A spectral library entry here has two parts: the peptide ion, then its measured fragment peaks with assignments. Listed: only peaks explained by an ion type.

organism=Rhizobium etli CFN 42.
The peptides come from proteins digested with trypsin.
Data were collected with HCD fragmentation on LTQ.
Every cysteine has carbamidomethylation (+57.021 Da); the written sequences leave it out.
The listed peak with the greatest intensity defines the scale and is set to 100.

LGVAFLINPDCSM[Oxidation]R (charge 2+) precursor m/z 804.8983
1268.579 36.8% = y10
1204.584 40.0% = y10-CH4SO
1121.510 53.1% = y9
1057.513 47.1% = y9-CH4SO
1008.425 79.3% = y8
944.427 72.8% = y8-CH4SO
908.534 38.3% = b9-NH3
895.342 100.0% = y7
831.344 76.3% = y7-CH4SO
781.299 95.3% = y6
717.300 56.8% = y6-CH4SO
601.374 26.2% = b6
573.378 18.0% = a6
569.218 17.6% = y4
488.288 38.6% = b5
460.294 28.2% = a5
375.203 14.3% = int. GVAF
341.219 26.8% = b4
332.198 24.9% = int. AFL
313.224 13.7% = a4
270.182 30.3% = b3
228.135 23.3% = int. GVA
175.120 42.8% = y1
120.081 18.5% = imm. F
ID confidence: confident, 99%

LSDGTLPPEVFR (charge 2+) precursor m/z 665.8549
1217.621 4.5% = y11
1130.587 10.2% = y10
1015.560 8.7% = y9
958.539 5.1% = y8
857.490 17.0% = y7
744.406 100.0% = y6
727.381 3.1% = y6-NH3
647.353 6.4% = y5
587.303 2.2% = b6
569.295 6.6% = b6-H2O
559.310 3.3% = a6
474.221 5.1% = b5
456.210 12.2% = b5-H2O
446.226 2.1% = a5
421.257 2.5% = y3
372.707 8.4% = y6 2+
361.136 2.4% = int. SDGT
316.151 1.9% = b3
298.140 2.0% = b3-H2O
274.104 2.8% = int. DGT
256.094 2.2% = int. DGT-H2O
211.145 3.2% = int. LP
201.124 4.1% = b2
183.150 4.8% = int. LP-CO
175.120 6.3% = y1
173.129 3.9% = a2
120.081 3.7% = imm. F
ID confidence: confident, 99%